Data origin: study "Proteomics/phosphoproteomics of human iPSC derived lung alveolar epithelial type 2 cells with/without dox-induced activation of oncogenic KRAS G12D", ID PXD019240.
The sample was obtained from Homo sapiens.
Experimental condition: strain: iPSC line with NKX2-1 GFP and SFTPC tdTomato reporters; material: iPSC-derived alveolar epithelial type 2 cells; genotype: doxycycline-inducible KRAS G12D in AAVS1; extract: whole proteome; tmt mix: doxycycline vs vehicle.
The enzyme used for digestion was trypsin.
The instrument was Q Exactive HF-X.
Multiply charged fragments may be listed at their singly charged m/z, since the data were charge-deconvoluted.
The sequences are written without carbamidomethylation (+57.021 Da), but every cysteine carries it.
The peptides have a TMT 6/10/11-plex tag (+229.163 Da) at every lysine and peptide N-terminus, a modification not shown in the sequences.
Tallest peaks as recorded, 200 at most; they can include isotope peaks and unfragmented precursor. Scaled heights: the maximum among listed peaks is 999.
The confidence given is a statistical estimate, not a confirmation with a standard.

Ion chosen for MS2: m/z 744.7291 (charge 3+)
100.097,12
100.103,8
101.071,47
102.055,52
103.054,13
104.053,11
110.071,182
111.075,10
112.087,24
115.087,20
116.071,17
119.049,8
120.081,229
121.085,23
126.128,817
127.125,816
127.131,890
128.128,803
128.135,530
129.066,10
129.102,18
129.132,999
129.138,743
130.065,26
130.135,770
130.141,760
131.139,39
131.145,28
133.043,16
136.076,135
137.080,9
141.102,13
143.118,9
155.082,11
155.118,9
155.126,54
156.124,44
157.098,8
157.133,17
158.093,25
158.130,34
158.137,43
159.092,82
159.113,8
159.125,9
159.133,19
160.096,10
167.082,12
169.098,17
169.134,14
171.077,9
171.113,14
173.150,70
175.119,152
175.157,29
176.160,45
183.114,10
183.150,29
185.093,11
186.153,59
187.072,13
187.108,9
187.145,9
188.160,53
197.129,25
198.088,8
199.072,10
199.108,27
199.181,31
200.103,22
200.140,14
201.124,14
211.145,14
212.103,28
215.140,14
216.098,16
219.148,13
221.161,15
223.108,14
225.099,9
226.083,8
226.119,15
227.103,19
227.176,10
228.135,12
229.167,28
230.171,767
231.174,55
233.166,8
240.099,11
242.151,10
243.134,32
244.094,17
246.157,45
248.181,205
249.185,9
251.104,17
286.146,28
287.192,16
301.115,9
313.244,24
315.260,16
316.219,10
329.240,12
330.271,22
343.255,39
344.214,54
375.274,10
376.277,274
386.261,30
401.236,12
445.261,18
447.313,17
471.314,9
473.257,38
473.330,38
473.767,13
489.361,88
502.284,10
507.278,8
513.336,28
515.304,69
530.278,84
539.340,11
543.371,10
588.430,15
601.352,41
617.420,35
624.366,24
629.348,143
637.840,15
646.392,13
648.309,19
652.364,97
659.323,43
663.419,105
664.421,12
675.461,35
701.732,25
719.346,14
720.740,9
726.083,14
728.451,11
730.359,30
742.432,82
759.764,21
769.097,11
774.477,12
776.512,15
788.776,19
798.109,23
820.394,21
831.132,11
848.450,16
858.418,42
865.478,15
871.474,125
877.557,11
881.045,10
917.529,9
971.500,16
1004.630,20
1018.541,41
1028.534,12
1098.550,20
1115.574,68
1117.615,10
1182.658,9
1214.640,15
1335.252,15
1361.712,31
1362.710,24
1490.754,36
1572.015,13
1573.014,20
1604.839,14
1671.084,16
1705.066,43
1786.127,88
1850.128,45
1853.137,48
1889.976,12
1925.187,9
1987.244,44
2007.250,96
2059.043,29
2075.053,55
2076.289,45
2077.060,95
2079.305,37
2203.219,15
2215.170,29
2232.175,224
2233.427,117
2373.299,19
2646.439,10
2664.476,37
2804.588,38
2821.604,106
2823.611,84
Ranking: {"NEGVIEFVSYSDMKR": "99%"}
Formula: C93[13C]8H160N22[15N]2O30S
Intensity explained: 69%
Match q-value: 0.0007
Taxon: Homo sapiens
Observed mass: 2231.165 Da
Order taken from the database: S11-D12, M13-K14
Annotated peaks:
102.055,E immonium
104.053,M immonium
112.087,R-NH3 immonium
120.081,F immonium
121.085,F immonium M+1
126.128,reporter ion
127.125,reporter ion
127.131,reporter ion
128.128,reporter ion
128.135,reporter ion
129.132,reporter ion
129.138,reporter ion
130.135,reporter ion
130.141,reporter ion
131.139,reporter ion
131.145,reporter ion
136.076,Y immonium
137.080,Y immonium M+1
158.093,y1-NH3
175.119,y1
230.171,tag ion
231.174,tag ion M+1
316.219,a1
344.214,b1
445.261,a2
473.257,b2
502.284,a3
530.278,b3
601.352,a4
629.348,b4
646.392,y3-NH3
663.419,y3
664.421,y3 M+1
742.432,b5
848.450,y5-NH3
865.478,y5
871.474,b6
1018.541,b7
1028.534,y6
1098.550,y7-NH3
1115.574,y7
1117.615,b8
1214.640,y8
1361.712,y9
1362.710,y9 M+1
1490.754,y10
2232.175,parent